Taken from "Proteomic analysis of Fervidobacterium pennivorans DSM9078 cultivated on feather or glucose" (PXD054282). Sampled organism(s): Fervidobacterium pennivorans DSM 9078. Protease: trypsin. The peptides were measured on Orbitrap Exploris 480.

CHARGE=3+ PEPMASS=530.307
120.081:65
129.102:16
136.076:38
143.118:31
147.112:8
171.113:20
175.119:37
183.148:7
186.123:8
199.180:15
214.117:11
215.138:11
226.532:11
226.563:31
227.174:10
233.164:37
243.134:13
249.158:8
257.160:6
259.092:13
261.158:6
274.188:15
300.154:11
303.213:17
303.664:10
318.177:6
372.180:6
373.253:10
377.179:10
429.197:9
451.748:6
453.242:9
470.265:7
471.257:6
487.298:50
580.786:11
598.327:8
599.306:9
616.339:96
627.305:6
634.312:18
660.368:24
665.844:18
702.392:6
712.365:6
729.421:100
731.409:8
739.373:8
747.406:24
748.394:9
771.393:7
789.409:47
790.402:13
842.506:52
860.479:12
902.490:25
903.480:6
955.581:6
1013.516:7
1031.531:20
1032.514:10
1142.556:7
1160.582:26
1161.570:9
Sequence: EKNVYILLENVVR
Confidence in the match: confident
Mods: none | Calculated monoisotopic mass: 1587.8984 Da | Cleavages seen: 9 of 12 | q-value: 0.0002 | Source protein: Probable endonuclease 4 (nfo, H9UCY9) | Location: 141-153 | Precursor neutral mass: 1587.899 Da | Order taken from the database: E1-V4
Assignments:
120.081:65 (?)
129.102:16 (?)
136.076:38 (imm Y)
143.118:31 (?)
147.112:8 (?)
171.113:20 (?)
175.119:37 (y1)
183.148:7 (?)
186.123:8 (int(NV-CO))
199.180:15 (int(IL-CO))
214.117:11 (int(NV))
215.138:11 (int(LE-CO))
226.532:11 (?)
226.563:31 (?)
227.174:10 (int(IL))
233.164:37 (?)
243.134:13 (int(LE))
249.158:8 (?)
257.160:6 (y2-NH3)
259.092:13 (?)
261.158:6 (?)
274.188:15 (y2)
300.154:11 (?)
303.213:17 (?)
303.664:10 (?)
318.177:6 (?)
372.180:6 (?)
373.253:10 (y3)
377.179:10 (int(NVY))
429.197:9 (?)
451.748:6 (?)
453.242:9 (b4-H2O)
470.265:7 (y4-NH3)
471.257:6 (b4)
487.298:50 (y4)
580.786:11 (?)
598.327:8 (y5-H2O)
599.306:9 (y5-NH3)
616.339:96 (y5)
627.305:6 (?)
634.312:18 (b5)
660.368:24 (?)
665.844:18 (?)
702.392:6 (?)
712.365:6 (?)
729.421:100 (y6)
731.409:8 (?)
739.373:8 (?)
747.406:24 (b6)
748.394:9 (?)
771.393:7 (?)
789.409:47 (?)
790.402:13 (?)
842.506:52 (y7)
860.479:12 (b7)
902.490:25 (?)
903.480:6 (?)
955.581:6 (y8)
1013.516:7 (?)
1031.531:20 (?)
1032.514:10 (?)
1142.556:7 (?)
1160.582:26 (?)
1161.570:9 (?)